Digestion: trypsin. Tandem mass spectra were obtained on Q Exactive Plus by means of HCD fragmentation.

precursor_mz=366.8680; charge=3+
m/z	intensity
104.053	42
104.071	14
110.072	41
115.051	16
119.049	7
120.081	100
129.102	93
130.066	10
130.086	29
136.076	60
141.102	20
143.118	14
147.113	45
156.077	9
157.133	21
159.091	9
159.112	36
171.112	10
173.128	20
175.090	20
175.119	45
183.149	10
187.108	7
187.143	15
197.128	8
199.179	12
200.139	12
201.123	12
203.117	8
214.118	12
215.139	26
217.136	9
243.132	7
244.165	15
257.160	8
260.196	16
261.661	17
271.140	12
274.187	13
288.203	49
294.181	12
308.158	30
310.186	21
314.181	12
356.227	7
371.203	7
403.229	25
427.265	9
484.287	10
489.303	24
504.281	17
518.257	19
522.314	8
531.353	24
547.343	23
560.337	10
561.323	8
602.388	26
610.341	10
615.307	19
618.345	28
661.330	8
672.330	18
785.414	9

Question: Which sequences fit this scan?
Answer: AK[+114.0429]LGPDDLR
Estimated probability: 99%

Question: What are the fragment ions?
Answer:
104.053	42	unassigned
104.071	14	unassigned
110.072	41	unassigned
115.051	16	unassigned
119.049	7	unassigned
120.081	100	unassigned
129.102	93	unassigned
130.066	10	unassigned
130.086	29	unassigned
136.076	60	unassigned
141.102	20	unassigned
143.118	14	unassigned
147.113	45	unassigned
156.077	9	unassigned
157.133	21	unassigned
159.091	9	unassigned
159.112	36	unassigned
171.112	10	unassigned
173.128	20	unassigned
175.090	20	unassigned
175.119	45	y(1)
183.149	10	unassigned
187.108	7	unassigned
187.143	15	unassigned
197.128	8	unassigned
199.179	12	unassigned
200.139	12	unassigned
201.123	12	unassigned
203.117	8	unassigned
214.118	12	unassigned
215.139	26	unassigned
217.136	9	unassigned
243.132	7	unassigned
244.165	15	unassigned
257.160	8	unassigned
260.196	16	unassigned
261.661	17	unassigned
271.140	12	unassigned
274.187	13	unassigned
288.203	49	y(2)
294.181	12	unassigned
308.158	30	y(5)²⁺
310.186	21	unassigned
314.181	12	b(2)
356.227	7	unassigned
371.203	7	unassigned
403.229	25	y(3)
427.265	9	b(3)
484.287	10	b(4)
489.303	24	unassigned
504.281	17	unassigned
518.257	19	y(4)
522.314	8	unassigned
531.353	24	unassigned
547.343	23	unassigned
560.337	10	unassigned
561.323	8	unassigned
602.388	26	unassigned
610.341	10	unassigned
615.307	19	y(5)
618.345	28	unassigned
661.330	8	unassigned
672.330	18	y(6)
785.414	9	y(7)

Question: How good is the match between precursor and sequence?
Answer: Computed m/z 366.8683, giving -0.7 ppm error.